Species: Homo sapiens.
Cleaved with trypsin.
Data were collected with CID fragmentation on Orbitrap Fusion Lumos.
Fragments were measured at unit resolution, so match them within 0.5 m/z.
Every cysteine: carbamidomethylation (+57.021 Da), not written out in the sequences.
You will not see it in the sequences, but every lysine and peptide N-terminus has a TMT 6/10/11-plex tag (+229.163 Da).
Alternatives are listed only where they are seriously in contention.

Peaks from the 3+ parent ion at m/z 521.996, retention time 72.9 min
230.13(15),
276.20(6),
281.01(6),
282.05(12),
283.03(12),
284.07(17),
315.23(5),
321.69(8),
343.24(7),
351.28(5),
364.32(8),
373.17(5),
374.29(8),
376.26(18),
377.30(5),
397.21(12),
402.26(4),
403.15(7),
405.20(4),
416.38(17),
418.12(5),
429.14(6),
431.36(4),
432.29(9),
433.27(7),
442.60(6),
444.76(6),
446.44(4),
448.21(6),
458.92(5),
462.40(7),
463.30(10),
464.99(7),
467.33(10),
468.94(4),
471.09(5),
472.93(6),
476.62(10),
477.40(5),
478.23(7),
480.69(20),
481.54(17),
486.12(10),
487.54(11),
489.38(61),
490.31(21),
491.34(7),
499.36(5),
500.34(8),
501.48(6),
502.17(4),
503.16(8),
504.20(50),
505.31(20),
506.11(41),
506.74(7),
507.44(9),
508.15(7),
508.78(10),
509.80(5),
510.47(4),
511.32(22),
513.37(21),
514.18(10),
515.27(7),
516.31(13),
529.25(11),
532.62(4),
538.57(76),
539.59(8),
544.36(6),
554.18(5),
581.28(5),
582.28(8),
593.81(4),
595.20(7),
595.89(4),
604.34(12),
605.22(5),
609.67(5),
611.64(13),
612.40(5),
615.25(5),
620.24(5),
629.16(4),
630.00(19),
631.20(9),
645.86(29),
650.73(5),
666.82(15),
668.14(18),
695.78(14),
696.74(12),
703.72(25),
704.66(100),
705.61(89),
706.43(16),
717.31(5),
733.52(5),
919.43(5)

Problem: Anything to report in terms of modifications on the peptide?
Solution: Modifications to report: none.

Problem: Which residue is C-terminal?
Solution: The residue is lysine (K).

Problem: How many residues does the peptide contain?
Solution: The peptide is 7 residues long.

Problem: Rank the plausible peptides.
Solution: LKMEDIK
Posterior probability: 0.95
Other possibilities: none

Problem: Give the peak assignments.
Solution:
315.23	a1
343.24	b1
376.26	y1
377.30	y1 13C
416.38	b3²⁺
480.69	b4²⁺
489.38	y2
490.31	y2 13C
516.31	parent-H2O³⁺
538.57	b5²⁺
604.34	y3
605.22	y3 13C
611.64	y6²⁺
733.52	y4